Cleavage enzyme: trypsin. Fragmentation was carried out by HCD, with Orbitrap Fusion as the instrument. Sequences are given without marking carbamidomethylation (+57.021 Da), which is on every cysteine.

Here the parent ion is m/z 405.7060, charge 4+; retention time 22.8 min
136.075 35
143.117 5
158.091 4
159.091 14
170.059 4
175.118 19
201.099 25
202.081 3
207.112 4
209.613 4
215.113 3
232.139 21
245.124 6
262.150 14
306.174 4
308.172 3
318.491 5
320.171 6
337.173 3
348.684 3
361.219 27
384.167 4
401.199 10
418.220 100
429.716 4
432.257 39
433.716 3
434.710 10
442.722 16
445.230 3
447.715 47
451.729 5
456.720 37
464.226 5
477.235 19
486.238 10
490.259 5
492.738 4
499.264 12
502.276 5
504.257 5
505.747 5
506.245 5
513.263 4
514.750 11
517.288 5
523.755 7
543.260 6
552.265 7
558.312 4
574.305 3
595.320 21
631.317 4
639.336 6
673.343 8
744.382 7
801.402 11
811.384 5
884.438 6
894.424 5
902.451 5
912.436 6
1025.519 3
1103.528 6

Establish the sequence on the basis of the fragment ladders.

The precursor at m/z 405.7060 with charge 4+ has a neutral mass of 1618.795 Da.

From a start of water plus a proton (19.018), the y ions read from the C-terminal end:
y1 175.118: +156.100 = R
y2 232.139: +57.021 = G
y3 418.220: +186.081 = W
y4 517.288: +99.068 = V
y5 574.305: +57.017 = G
From the end of the y ladder to the whole peptide (MH+): 1045.50 = a gap of unknown composition

b ions in order from the N-terminus, measured from a proton (1.007):
b 308.172: +307.165 = a gap of unknown composition
b 445.230: +137.058 = H
b 558.312: +113.082 = L/I
b 673.343: +115.031 = D
b 744.382: +71.039 = A
b 801.402: +57.020 = G
b 902.451: +101.049 = T
b 1103.528: +201.077 = a gap that fits N + S (order open)

Joining the ladders at b 902.451 and y 574.305: 144.05 = a gap that fits G + S (order open)

That gives <gap 307.165>HLDAGT<gap 144.05>GVWGR; these steps do not settle the rest. Mass does not tell L from I, so L stands for either.

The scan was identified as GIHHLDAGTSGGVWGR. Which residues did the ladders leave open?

307.165 = GIH (calculated 307.164)
144.05 = SG (calculated 144.053)
Its calculated mass is 1618.796 Da, and the precursor gives 1618.795.

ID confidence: confident, 99%
Marked peaks: 175.118 (y1 +R); 232.139 (y2 +G); 418.220 (y3 +W); 209.613 (y3^2); 517.288 (y4 +V); 574.305 (y5 +G); 308.172 (b3 +GIH); 445.230 (b4 +H); 558.312 (b5 +L); 673.343 (b6 +D); 337.173 (b6^2); 744.382 (b7 +A); 801.402 (b8 +G); 401.199 (b8^2); 902.451 (b9 +T); 451.729 (b9^2); 523.755 (b11^2 +SG); 1103.528 (b12 +G); 552.265 (b12^2); 158.091 (y1-NH3); 215.113 (y2-NH3); 201.099 (y3-NH3^2); 429.716 (y9-H2O^2); 884.438 (b9-H2O); 442.722 (b9-H2O^2); 486.238 (b10-H2O^2); 514.750 (b11-H2O^2); 543.260 (b12-H2O^2); 143.117 (a2); 202.081 (internal SGG); 159.091 (imm. W)
Likely co-fragmented peptide: RPTFHGDTIYAVSR/4 at m/z 405.71, with 262.150 (y2); 361.219 (y3); 432.257 (y4); 502.276 (b4); 595.320 (y5); 639.336 (b5); 811.384 (b7); 912.436 (b8); 1025.519 (b9)